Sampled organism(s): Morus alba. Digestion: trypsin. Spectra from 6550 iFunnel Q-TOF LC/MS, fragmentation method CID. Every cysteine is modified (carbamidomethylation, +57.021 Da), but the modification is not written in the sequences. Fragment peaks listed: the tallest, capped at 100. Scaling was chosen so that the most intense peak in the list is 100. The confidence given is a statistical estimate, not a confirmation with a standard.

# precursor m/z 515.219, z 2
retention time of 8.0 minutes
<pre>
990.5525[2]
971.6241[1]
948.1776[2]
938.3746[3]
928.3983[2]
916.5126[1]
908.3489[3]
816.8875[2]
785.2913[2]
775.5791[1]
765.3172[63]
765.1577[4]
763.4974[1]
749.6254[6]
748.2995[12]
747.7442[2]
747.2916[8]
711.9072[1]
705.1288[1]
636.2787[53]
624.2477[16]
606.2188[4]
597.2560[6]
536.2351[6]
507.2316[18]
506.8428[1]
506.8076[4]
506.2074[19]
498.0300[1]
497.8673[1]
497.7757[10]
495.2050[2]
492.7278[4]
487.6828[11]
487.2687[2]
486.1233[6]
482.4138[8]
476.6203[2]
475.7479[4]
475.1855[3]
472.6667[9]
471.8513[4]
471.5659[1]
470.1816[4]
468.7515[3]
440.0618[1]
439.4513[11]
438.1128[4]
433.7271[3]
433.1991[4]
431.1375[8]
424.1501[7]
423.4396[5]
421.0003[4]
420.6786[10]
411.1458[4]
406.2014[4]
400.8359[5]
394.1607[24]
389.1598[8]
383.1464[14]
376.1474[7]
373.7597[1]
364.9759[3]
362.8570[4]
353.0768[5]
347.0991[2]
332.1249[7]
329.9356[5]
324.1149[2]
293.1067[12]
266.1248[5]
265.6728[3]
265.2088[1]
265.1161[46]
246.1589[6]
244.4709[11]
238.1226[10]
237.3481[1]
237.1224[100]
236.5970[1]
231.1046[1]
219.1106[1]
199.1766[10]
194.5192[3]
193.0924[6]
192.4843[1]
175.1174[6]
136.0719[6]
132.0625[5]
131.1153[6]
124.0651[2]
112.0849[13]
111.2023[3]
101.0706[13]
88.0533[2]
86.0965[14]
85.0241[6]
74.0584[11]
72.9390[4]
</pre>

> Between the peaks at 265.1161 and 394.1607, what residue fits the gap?
Between the peaks lies a gap of 129.0446, matching glutamate (E), for which the residue mass is 129.0426.

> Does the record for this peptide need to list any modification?
None to report.

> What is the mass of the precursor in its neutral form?
1028.423 Da, the result of (m/z minus 1.00728) times 2.

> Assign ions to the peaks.
- Imm-T, 74.0584
- y1, 175.1174
- a2, 237.1224
- y2, 246.1589
- b2, 265.1161
- b3-H2O, 376.1474
- y3-NH3, 389.1598
- b3, 394.1607
- parent-H2O(2+), 506.2074
- y4, 507.2316
- b5, 624.2477
- y5, 636.2787
- y6-NH3, 748.2995
- y6, 765.3172
- y7, 928.3983

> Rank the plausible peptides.
TYEETCAR
Confidence: almost certain

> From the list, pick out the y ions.
y1, y2, y4, y5, y6 and y7.